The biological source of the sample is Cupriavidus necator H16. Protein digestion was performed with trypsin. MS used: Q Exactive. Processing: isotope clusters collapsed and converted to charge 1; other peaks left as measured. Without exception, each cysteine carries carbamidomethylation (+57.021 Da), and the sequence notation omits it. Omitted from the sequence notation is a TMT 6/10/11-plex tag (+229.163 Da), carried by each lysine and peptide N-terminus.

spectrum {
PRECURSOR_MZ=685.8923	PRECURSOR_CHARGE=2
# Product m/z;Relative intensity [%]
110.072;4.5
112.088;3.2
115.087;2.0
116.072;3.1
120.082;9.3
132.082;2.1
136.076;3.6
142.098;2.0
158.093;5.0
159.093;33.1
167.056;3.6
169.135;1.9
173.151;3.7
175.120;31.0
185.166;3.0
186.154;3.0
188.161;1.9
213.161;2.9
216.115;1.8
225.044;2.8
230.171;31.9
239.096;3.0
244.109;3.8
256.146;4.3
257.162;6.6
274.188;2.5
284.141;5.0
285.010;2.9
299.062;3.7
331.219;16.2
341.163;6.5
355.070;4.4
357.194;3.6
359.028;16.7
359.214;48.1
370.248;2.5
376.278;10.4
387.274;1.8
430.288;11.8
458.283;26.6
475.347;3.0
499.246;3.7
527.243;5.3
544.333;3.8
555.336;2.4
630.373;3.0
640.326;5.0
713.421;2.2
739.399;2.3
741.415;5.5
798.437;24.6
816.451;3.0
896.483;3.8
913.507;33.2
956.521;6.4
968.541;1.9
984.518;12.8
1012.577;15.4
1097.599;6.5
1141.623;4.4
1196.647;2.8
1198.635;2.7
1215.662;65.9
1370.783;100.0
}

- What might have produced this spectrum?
  * EVPWGWLVR (confidence 0.99)

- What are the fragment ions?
  112.088: immonium R-NH3; 158.093: y1-NH3; 159.093: immonium W; 175.120: y1; 185.166: int(LV-CO); 213.161: int(LV); 216.115: int(WG-CO); 230.171: tag ion; 244.109: int(WG); 256.146: int(PW-CO); 257.162: y2-NH3; 274.188: y2; 284.141: int(PW); 331.219: a1; 341.163: int(PWG); 357.194: int(GWL); 359.214: b1; 370.248: y3-NH3; 387.274: y3; 430.288: a2; 458.283: b2; 527.243: int(PWGW); 555.336: b3; 630.373: y5; 640.326: int(PWGWL); 713.421: a4; 739.399: int(PWGWLV); 741.415: b4; 798.437: b5; 816.451: y6; 896.483: y7-NH3; 913.507: y7; 956.521: a6; 984.518: b6; 1012.577: y8; 1097.599: b7; 1370.783: parent